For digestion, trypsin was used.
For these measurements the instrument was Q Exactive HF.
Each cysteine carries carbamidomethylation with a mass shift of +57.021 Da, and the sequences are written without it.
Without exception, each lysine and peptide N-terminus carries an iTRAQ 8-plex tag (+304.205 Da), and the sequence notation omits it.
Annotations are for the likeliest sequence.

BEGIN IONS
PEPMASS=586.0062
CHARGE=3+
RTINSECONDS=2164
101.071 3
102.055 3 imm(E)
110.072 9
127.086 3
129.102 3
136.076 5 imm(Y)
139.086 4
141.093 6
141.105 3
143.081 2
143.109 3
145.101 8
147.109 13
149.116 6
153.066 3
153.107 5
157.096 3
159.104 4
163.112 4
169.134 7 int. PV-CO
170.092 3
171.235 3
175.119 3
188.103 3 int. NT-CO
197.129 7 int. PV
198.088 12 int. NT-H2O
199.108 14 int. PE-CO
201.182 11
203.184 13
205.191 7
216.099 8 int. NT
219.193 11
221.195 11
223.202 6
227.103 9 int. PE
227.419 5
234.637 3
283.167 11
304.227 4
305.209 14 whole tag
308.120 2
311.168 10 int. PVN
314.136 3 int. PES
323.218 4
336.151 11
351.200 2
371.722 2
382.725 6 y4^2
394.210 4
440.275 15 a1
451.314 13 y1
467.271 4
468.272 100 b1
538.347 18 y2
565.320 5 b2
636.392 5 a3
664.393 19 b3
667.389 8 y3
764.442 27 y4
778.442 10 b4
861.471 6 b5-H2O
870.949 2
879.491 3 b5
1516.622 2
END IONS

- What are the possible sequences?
  YPVNTLPESK
Est. probability: 99%